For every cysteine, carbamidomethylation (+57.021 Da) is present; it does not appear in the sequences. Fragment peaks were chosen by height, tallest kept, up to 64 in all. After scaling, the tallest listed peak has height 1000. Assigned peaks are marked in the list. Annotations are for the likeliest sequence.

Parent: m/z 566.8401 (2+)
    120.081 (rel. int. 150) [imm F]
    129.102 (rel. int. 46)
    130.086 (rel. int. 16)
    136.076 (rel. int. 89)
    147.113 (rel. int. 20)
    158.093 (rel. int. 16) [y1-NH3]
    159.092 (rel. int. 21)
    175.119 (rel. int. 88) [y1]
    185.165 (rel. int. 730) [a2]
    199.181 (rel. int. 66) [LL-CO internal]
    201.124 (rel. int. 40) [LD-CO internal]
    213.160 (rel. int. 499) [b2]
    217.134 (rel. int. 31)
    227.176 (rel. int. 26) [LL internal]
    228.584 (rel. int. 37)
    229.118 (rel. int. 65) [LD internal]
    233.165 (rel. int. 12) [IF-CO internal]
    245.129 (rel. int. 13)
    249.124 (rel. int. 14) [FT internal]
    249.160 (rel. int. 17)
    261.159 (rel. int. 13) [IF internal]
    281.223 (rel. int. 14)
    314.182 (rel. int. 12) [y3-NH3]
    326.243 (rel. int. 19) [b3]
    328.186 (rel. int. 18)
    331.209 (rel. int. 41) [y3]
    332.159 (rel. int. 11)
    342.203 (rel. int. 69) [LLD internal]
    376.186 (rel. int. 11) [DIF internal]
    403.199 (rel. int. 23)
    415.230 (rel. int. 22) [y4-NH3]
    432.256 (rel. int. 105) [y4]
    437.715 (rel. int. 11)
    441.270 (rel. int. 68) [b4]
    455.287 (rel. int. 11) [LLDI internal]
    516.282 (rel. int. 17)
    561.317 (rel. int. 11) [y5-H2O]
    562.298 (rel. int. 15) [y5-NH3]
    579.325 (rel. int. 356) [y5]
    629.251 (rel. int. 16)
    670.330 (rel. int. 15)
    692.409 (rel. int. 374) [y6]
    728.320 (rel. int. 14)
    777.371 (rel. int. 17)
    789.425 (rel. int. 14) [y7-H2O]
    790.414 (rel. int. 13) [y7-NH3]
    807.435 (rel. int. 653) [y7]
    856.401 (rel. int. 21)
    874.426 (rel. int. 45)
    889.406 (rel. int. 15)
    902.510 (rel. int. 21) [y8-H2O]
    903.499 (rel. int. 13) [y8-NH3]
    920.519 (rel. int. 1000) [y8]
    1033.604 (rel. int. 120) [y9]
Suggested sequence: VLLDIFTGVR
Certainty: 0.99
Modified residues: none
Elemental formula: C53H89N13O14
Theoretical neutral mass: 1131.6652 Da
Precursor mass error: +0.4 ppm
Matched intensity: 90%
Backbone bonds with an ion: 8 of 9
Protein match: DNA ligase 3 (LIG3, P49916)
Residues: 933-942
Protein's organism: Homo sapiens
Precursor neutral mass: 1131.666 Da

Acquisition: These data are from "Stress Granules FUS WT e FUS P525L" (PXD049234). The sample was prepared from Homo sapiens. Conditions of this sample: material: stress granule immunoprecipitate; genotype: FUS P525L; treatment: anti-GFP pull-down (GFP-G3BP1); stress: sodium arsenite 0.5 mM. Digestion protease: trypsin. Acquisition: HCD on Orbitrap Exploris 480.